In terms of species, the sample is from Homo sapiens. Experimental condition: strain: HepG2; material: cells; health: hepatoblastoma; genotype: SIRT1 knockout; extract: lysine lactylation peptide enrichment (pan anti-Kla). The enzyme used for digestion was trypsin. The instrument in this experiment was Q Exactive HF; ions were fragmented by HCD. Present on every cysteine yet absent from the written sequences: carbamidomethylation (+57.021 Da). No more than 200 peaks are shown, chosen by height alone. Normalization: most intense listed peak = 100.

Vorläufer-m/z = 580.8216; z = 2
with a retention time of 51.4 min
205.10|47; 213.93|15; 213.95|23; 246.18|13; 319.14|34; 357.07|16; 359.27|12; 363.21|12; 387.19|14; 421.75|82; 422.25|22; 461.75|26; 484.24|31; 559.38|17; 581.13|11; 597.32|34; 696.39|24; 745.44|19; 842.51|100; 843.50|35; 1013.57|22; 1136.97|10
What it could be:
1. FGNPGEK[+72.0211]LVK (likely, 75%)
2. anything else (unlikely, 25%)
Neutral mass: 1159.629 Da
Fragment matches:
m/z 842.51: y7
m/z 421.75: y7 2+
m/z 205.10: b2
m/z 319.14: b3
m/z 484.24: internal PGEK[+72.0211]
m/z 696.39: internal PGEK[+72.0211]LV
m/z 1013.57: y9
m/z 422.25: y7 2+ 13C
m/z 745.44: y6
m/z 559.38: y4
m/z 387.19: internal GEK[+72.0211]
m/z 246.18: y2
m/z 359.27: y3